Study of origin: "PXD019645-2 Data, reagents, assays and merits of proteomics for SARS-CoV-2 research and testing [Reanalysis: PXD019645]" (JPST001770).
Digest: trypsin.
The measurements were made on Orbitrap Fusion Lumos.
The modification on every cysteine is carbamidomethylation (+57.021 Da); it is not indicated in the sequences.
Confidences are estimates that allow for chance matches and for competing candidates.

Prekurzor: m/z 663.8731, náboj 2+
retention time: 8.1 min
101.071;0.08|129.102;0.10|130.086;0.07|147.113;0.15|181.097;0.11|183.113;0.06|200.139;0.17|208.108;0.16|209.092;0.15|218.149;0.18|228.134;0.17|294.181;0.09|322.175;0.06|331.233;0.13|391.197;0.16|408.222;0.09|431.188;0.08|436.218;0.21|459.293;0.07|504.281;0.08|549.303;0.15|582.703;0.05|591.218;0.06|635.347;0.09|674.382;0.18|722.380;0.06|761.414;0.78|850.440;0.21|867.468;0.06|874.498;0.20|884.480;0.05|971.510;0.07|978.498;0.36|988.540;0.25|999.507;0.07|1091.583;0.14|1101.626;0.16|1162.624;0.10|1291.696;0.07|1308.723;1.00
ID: QPINISSQQLAK (secure, 99%)
Chemical formula: C57H99N17O19 | Monoisotopic mass: 1325.7303 Da | Bonds covered: 9 of 11 | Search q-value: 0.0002 | Precursor neutral mass: 1325.732 Da
Fragment assignments:
147.11: y1
218.15: y2
331.23: y3
459.29: y4
674.38: y6
761.41: y7
874.50: y8
988.54: y9
1101.63: y10
129.10: y1-H2O
130.09: y1-NH3
200.14: y2-H2O
971.51: y9-NH3
208.11: b2-H2O
209.09: b2-NH3
322.18: b3-NH3
436.22: b4-NH3
549.30: b5-NH3
635.35: b6-H2O
722.38: b7-H2O
850.44: b8-H2O
978.50: b9-H2O
1091.58: b10-H2O
1162.62: b11-H2O
101.07: a1
228.13: int. IN
431.19: int. SSQQ